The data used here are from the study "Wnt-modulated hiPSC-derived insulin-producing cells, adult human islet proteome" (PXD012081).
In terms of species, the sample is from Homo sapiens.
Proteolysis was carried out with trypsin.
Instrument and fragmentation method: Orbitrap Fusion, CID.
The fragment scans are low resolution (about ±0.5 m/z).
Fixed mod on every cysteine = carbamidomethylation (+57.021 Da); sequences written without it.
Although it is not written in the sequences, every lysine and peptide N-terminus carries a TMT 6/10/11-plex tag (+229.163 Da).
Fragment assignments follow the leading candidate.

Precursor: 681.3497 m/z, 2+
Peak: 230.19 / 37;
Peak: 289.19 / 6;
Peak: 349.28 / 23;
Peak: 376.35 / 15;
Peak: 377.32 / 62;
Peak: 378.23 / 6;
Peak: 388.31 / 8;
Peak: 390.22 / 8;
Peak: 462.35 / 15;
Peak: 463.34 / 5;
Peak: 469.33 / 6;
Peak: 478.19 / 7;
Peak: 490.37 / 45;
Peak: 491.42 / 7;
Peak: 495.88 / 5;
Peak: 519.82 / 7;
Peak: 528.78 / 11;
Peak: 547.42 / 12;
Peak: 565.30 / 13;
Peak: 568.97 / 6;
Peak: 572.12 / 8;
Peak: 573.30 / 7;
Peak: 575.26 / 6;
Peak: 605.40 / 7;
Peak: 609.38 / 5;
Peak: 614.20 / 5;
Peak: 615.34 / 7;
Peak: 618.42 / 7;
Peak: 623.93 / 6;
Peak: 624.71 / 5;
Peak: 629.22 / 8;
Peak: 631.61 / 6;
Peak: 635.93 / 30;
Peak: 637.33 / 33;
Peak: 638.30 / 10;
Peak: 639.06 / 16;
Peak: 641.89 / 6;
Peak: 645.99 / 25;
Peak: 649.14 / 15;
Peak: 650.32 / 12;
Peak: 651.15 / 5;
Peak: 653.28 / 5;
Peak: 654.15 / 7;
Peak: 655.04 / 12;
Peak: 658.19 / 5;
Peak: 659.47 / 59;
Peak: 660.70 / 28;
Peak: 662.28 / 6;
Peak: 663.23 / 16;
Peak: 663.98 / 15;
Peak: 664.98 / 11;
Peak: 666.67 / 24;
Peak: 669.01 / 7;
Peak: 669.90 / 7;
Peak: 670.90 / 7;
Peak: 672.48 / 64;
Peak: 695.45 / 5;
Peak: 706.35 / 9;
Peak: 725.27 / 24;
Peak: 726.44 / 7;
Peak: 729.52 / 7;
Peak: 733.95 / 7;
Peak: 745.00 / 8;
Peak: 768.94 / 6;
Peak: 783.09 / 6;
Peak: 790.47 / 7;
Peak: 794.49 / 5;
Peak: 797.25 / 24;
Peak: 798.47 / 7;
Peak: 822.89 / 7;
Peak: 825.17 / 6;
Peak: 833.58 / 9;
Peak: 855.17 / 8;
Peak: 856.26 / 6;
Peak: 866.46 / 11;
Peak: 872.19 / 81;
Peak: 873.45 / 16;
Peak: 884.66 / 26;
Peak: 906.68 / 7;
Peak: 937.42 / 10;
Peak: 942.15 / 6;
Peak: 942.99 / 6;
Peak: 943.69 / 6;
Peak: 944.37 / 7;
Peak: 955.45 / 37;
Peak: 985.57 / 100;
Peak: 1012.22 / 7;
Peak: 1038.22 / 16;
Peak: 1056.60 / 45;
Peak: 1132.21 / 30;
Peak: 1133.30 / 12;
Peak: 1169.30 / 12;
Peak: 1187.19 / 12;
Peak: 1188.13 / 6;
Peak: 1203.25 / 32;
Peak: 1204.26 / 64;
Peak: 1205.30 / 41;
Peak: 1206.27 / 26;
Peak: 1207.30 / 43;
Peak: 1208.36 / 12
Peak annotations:
y4: 478.19
y5: 565.30
y6: 725.27
y7: 872.19
y8: 985.57
b1: 377.32
b2: 490.37
b3: 637.33
b4: 797.25
b5: 884.66
b6: 955.45
b7: 1056.60
y2-NH3: 289.19
y3-NH3: 390.22
b5-H2O: 866.46
b6-H2O: 937.42
a1: 349.28
a2: 462.35
a3: 609.38
precursor-H2O²⁺: 672.48
b1 M+1: 378.23
b2 M+1: 491.42
b3 M+1: 638.30
y6 M+1: 726.44
Peptide: FIFCSATMR
Estimated confidence: 99%
Modifications: only the fixed ones | Molecular formula: C58[13C]4H97N14[15N]O15S2 | Theoretical neutral mass: 1360.6835 Da | Mass error: +1.0 ppm | Cleavages seen: 7 of 8 | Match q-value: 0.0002 | Protein match: Protein SCAI (SCAI, Q8N9R8) | Protein's organism: Homo sapiens | Stretches of unproven order: M8-R9